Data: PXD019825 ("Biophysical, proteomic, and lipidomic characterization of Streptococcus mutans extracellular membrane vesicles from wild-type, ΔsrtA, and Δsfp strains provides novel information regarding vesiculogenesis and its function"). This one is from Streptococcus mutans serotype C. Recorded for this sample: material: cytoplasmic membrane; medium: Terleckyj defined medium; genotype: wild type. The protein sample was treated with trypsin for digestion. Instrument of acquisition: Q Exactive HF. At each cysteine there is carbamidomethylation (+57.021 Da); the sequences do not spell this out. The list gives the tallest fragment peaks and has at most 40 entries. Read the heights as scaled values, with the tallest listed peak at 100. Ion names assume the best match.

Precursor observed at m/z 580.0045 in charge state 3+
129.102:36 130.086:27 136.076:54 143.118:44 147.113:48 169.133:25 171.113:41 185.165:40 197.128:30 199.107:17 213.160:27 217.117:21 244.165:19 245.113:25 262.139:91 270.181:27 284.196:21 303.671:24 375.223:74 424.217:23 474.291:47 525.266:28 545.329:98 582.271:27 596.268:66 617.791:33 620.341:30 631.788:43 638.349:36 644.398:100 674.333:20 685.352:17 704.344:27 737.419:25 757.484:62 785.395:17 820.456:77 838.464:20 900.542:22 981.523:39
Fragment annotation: 147.11 -> y1, 262.14 -> y2, 375.22 -> y3, 474.29 -> y4, 545.33 -> y5, 644.40 -> y6, 757.48 -> y7, 900.54 -> y8, 197.13 -> b2, 638.35 -> b7, 737.42 -> b8, 838.46 -> b9, 981.52 -> b10, 129.10 -> y1-H2O, 130.09 -> y1-NH3, 245.11 -> y2-NH3, 620.34 -> b7-H2O, 820.46 -> b9-H2O, 169.13 -> a2, 143.12 -> int. VA-CO, 171.11 -> int. VA, 185.17 -> int. LV-CO, 199.11 -> int. PT, 213.16 -> int. LV, 270.18 -> int. VAV, 284.20 -> int. LVA
Sequence: VPVPTGSVTE[+14.0157]LVAVLDK [fairly high, 90%]
Calculated monoisotopic mass: 1736.9924 Da; Explained intensity: 73%; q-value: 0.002; From protein: Glyceraldehyde-3-phosphate dehydrogenase (gapC, Q8DVV3); Location: 237-253; Order taken from the database: V1-P2, V3-S7